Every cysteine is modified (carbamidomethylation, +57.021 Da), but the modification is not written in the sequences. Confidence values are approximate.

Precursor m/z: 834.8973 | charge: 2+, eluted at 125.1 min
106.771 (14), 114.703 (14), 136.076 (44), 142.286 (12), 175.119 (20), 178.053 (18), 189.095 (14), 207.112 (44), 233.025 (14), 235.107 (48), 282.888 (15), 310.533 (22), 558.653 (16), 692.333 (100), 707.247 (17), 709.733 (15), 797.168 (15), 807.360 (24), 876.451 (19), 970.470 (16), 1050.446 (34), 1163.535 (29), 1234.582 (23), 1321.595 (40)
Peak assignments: y5 = 692.333, b2 = 235.107, a2 = 207.112, imm Y = 136.076, y11 = 1321.595, y8 = 1050.446, y9 = 1163.535, y6 = 807.360, y10 = 1234.582, y1 = 175.119
Rank 1: AYISALNEDPEQYR
ID confidence: near certain
Mods: none | Calculated mass: 1667.7791 Da | Precursor error: +0.6 ppm | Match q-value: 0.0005 | Organism: Physcomitrium patens | Observed mass: 1667.780 Da

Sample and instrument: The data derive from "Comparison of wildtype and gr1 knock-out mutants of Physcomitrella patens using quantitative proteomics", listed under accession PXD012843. The analysed material came from Physcomitrium patens. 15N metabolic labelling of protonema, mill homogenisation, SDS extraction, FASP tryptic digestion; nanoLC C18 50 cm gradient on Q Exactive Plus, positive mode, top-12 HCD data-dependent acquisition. Conditions of this sample: material: protonema; treatment: low light; mixed genotypes: wild type background (plastid roGFP2 sensor line) and gr1 knockout. The peptides result from digestion with trypsin. Fragmentation used: HCD.